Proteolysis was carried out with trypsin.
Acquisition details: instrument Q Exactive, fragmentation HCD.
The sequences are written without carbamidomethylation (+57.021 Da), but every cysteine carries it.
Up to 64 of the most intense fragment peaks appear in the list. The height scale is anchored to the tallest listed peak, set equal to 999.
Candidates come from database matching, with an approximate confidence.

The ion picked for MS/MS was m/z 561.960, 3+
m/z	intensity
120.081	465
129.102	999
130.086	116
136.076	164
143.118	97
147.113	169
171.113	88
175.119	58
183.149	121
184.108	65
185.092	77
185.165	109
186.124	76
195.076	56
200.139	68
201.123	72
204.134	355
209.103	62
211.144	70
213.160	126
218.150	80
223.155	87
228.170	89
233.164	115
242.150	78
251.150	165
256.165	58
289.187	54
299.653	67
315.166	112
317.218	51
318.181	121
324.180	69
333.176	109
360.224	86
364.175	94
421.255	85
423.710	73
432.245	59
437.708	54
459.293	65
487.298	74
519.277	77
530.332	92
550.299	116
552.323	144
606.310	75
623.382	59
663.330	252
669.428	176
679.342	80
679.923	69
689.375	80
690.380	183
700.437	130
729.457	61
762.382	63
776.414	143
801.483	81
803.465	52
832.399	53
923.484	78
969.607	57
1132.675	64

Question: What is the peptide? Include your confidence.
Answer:
  NPIVAHEFLGSSVEGK: secure

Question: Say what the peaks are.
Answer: y1-H2O 129.10, immonium F 120.08, y2 204.13, y7 663.33, y1 147.11, y8 776.41, internal-FLG 318.18, y1-NH3 130.09, y3-H2O 315.17, y3 333.18, y9 923.48, y5 519.28, y2-H2O 186.12, y6 606.31, a2 184.11, y4 432.25, b2-NH3 195.08
Likely co-fragmented peptide: HLAVEETTTGLAVAAAK (3+, m/z 561.31): y2 218.15, b2 251.15, y3 289.19, y4 360.22, b4 421.26, y5 459.29, y6 530.33, b5 550.30, b6 679.34, y8 700.44, y9 801.48